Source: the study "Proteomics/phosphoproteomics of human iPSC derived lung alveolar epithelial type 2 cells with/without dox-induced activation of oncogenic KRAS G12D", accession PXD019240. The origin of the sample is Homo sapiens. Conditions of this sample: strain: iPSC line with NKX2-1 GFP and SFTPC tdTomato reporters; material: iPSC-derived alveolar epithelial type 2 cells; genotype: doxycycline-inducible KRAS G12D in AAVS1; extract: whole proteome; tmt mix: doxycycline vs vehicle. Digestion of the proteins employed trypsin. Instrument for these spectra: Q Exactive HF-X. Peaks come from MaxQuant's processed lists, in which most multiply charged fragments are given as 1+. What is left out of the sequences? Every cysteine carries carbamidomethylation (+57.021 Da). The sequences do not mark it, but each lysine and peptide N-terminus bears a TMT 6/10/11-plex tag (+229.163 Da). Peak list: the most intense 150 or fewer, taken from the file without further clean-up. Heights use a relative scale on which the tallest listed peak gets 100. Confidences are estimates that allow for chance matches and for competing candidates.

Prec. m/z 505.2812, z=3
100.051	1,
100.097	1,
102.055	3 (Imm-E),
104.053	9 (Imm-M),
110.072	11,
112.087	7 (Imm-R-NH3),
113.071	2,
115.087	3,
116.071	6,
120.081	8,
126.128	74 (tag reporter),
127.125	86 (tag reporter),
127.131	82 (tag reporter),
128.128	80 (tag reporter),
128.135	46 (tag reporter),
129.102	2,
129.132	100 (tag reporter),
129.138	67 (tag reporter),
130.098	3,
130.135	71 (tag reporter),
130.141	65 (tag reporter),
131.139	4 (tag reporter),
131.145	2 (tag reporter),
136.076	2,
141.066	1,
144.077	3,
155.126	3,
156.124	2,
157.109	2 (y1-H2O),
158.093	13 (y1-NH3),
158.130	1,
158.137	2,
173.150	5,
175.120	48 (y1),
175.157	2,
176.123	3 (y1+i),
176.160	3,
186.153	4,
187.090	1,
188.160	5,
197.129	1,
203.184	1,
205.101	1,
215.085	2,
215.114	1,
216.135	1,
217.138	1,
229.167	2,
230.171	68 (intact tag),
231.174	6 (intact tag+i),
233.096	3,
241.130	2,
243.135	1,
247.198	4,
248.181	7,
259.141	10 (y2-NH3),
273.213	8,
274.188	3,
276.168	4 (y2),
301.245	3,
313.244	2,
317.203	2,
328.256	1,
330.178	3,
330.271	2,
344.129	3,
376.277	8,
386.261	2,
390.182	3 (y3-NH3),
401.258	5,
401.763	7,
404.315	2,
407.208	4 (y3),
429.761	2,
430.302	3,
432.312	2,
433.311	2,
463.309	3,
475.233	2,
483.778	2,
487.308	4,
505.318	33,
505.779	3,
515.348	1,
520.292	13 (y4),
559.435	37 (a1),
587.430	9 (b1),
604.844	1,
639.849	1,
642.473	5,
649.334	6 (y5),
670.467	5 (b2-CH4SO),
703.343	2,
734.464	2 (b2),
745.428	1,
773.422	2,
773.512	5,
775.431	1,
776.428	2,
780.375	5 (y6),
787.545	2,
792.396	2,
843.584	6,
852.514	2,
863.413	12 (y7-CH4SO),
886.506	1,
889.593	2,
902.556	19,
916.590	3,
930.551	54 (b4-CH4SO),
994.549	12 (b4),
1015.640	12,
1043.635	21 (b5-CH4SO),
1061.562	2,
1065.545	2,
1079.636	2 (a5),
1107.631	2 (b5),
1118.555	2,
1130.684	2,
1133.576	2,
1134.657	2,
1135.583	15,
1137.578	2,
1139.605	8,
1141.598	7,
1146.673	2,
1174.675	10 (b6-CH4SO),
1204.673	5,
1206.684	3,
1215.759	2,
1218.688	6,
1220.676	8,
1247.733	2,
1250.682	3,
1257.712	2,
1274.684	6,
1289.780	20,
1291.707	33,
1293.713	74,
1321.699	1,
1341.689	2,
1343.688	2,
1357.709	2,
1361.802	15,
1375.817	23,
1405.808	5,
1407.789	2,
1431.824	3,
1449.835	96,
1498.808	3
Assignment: KM[+15.9949]MEIMTR
Confidence: confident, 99%
Modifications: oxidation on M2 | Calculated mass: 1512.8232 Da | Mass error: -0.9 ppm | Intensity explained: 62% | Bond coverage: 7 of 7 | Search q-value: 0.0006 | Organism: Homo sapiens | Order taken from the database: none